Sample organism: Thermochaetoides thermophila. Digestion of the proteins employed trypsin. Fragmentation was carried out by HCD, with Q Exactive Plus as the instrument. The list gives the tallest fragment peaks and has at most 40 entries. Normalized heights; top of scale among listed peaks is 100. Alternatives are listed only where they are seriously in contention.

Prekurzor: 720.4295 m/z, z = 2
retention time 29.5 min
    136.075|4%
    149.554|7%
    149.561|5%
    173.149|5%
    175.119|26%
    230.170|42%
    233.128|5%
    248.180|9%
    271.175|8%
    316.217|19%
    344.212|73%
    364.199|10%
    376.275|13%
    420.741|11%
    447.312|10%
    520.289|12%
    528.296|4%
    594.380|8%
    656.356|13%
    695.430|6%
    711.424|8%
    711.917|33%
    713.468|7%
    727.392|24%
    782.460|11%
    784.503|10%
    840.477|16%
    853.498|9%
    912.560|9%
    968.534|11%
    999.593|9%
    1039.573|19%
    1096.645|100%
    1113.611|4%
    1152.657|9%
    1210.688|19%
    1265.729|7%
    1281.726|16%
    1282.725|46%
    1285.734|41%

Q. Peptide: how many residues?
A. Number of residues: 11.

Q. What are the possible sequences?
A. [TMT6plex]-NPSQALQAILR
Assignment confidence: firm

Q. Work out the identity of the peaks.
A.
y1+ 175.119
cleaved tag 230.170
y2-NH3+ 271.175
a1+ 316.217
b1+ 344.212
b3+ 528.296
b4+ 656.356
precursor-H2O++ 711.424
precursor-NH3++ 711.917
y6+ 713.468
b5+ 727.392
y7+ 784.503
b6+ 840.477
y8+ 912.560
b7+ 968.534
y9+ 999.593
b8+ 1039.573
y10+ 1096.645
b9+ 1152.657
b10+ 1265.729

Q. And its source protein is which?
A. YEATS domain-containing protein (CTHT_0026540, G0S6K5, Chaetomium thermophilum), residues 183 to 193.

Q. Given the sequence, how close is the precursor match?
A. Compared with the calculated m/z (720.4302), the error amounts to -1.0 ppm.